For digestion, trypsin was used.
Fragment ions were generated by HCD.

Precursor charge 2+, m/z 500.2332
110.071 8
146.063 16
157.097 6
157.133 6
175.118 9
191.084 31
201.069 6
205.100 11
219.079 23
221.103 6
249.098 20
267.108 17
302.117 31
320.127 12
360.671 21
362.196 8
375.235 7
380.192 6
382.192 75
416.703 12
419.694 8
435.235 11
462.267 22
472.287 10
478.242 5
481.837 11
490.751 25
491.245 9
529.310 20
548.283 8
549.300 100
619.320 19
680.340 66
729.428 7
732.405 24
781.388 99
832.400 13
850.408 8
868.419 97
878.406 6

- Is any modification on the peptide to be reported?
  No, none.

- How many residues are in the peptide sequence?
  9 amino acid residues.

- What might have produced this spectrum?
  {"MSTMSSSLR": 0.99}

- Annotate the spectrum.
  175.118 [y1] | 191.084 [a2] | 201.069 [b2-H2O] | 219.079 [b2] | 302.117 [b3-H2O] | 320.127 [b3] | 375.235 [y3] | 382.192 [y7-H2O++] | 462.267 [y4] | 549.300 [y5] | 680.340 [y6] | 781.388 [y7] | 850.408 [y8-H2O] | 868.419 [y8]